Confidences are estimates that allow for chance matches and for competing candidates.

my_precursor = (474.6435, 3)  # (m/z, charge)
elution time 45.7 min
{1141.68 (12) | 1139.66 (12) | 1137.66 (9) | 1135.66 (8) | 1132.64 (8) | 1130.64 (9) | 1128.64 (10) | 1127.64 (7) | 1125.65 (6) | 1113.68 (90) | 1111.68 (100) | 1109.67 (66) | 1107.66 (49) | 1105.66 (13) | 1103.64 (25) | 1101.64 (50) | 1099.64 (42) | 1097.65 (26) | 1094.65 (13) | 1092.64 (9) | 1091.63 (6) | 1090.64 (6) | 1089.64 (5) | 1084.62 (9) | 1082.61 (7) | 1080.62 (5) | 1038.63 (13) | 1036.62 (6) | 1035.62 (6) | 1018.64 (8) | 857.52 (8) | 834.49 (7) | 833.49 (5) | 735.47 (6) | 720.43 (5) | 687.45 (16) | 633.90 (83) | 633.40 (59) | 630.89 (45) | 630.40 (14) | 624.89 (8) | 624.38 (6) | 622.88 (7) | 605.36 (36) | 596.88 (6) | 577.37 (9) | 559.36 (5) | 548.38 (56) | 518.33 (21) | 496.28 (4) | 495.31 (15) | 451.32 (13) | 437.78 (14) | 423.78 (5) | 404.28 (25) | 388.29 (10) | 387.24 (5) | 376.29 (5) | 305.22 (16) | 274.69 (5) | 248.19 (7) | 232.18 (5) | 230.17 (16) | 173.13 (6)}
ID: (+304.21)-VNSIRPK(+304.21), 95%
Calculated monoisotopic mass: 1420.9011 Da | Mass error: +5.3 ppm | Matched intensity: 20% | Bond coverage: 5 of 6 | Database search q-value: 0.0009 | Precursor neutral mass: 1420.909 Da | Residues whose order the peaks leave open: I4-R5
Peak labels:
{1141.68 (12) <?> | 1139.66 (12) <?> | 1137.66 (9) <?> | 1135.66 (8) <?> | 1132.64 (8) <?> | 1130.64 (9) <?> | 1128.64 (10) <?> | 1127.64 (7) <?> | 1125.65 (6) <?> | 1113.68 (90) <?> | 1111.68 (100) <?> | 1109.67 (66) <?> | 1107.66 (49) <?> | 1105.66 (13) <?> | 1103.64 (25) <?> | 1101.64 (50) <?> | 1099.64 (42) <?> | 1097.65 (26) <?> | 1094.65 (13) <?> | 1092.64 (9) <?> | 1091.63 (6) <?> | 1090.64 (6) <?> | 1089.64 (5) <?> | 1084.62 (9) <?> | 1082.61 (7) <?> | 1080.62 (5) <?> | 1038.63 (13) <?> | 1036.62 (6) <?> | 1035.62 (6) <?> | 1018.64 (8) <y6> | 857.52 (8) <b5-NH3> | 834.49 (7) <?> | 833.49 (5) <?> | 735.47 (6) <?> | 720.43 (5) <?> | 687.45 (16) <y3-NH3> | 633.90 (83) <?> | 633.40 (59) <?> | 630.89 (45) <?> | 630.40 (14) <?> | 624.89 (8) <?> | 624.38 (6) <?> | 622.88 (7) <?> | 605.36 (36) <b3> | 596.88 (6) <?> | 577.37 (9) <a3> | 559.36 (5) <?> | 548.38 (56) <y2> | 518.33 (21) <b2> | 496.28 (4) <?> | 495.31 (15) <?> | 451.32 (13) <y1> | 437.78 (14) <b5++> | 423.78 (5) <?> | 404.28 (25) <b1> | 388.29 (10) <?> | 387.24 (5) <?> | 376.29 (5) <a1> | 305.22 (16) <whole tag> | 274.69 (5) <y2++> | 248.19 (7) <?> | 232.18 (5) <?> | 230.17 (16) <?> | 173.13 (6) <?>}

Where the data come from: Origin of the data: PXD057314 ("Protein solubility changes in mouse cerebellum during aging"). Biological source: Mus musculus. The study examines how protein solubility in mouse cerebellum changes with age, profiling soluble and insoluble (insolubilome) tissue fractions. Samples were pooled in one 18-plex TMT set, and each run is one basic pH reverse phase fraction of that pooled mix. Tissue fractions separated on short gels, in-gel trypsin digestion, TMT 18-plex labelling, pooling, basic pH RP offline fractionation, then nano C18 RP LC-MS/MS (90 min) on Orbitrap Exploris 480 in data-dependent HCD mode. Experimental condition: run type: fraction series; material: cerebellum; fraction: 20. Protein digestion was performed with trypsin. Instrument = Orbitrap Exploris 480; fragmentation = HCD.